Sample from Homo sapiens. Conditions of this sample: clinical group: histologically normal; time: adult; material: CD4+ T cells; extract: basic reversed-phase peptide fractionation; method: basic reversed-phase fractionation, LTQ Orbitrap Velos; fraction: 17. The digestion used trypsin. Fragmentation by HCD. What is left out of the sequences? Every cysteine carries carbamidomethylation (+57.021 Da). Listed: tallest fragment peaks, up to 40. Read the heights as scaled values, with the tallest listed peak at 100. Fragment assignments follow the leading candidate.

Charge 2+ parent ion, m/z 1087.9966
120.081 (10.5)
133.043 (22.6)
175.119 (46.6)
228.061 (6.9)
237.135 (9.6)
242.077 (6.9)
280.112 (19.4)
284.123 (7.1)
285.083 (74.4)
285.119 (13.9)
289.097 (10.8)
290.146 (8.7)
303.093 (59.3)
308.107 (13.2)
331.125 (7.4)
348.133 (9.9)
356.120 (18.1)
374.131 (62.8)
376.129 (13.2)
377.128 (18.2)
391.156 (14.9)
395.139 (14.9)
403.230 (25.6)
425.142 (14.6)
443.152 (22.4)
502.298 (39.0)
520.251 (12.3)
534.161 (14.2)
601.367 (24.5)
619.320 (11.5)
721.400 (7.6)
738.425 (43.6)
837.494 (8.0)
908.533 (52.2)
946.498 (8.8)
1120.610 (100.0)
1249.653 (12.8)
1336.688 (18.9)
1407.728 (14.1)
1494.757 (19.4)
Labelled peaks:
Imm-F 120.081
Imm-C(cam) 133.043
y1 175.119
b2-H2O 228.061
VH internal 237.135
CF-CO internal 280.112
PDA internal 284.123
b3-H2O 285.083
GAC internal 289.097
y2 290.146
b3 303.093
CF internal 308.107
b4-H2O 356.120
b4 374.131
SGAC internal 376.129
CFS-H2O internal 377.128
CFS internal 395.139
y3 403.230
y4 502.298
PDAVH internal 520.251
b5 534.161
y5 601.367
PDAVHV internal 619.320
y6-NH3 721.400
y6 738.425
y7 837.494
y8 908.533
y10 1120.610
y11 1249.653
y12 1336.688
y13 1407.728
y14 1494.757
Sequence: [+43.0058]-DSGACFSASEPDAVHVVLDR
Chance of being right: 0.99
Alternatives: none found
Molecular formula: C90H139N27O34S
Monoisotopic mass: 2173.9698 Da
Error: +4.0 ppm
Intensity explained: 89%
Cleavages seen: 16 of 19
Organism: Homo sapiens
Neutral mass: 2173.979 Da